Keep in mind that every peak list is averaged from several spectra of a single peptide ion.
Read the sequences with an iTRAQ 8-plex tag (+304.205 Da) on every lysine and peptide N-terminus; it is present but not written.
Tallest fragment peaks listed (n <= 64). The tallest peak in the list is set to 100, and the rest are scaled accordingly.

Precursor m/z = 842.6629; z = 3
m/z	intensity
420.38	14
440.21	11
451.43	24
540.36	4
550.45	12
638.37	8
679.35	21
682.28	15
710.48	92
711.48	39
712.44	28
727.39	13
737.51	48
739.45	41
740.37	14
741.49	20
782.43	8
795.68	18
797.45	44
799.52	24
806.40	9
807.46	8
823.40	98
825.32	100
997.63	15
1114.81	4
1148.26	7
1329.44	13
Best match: DYEEVGAEGGDDEDDEGEEY
Conf.: 30%
Runners-up: DYEEVGAEGGDDEEDEGEDY, 30%; DYEEVGGEGAEDDDEEGDEY, 15%
The evidence is split between these peptides.
Labelled peaks (best match): b_1 (420.38), y_3 (440.21), y_6 (741.49), b_4-H2O (823.40), b_6 (997.63), y_12 (1329.44)

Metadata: The sample material stems from Arabidopsis thaliana. Fragmentation by CID. Fragments were measured at unit resolution, so match them within 0.5 m/z.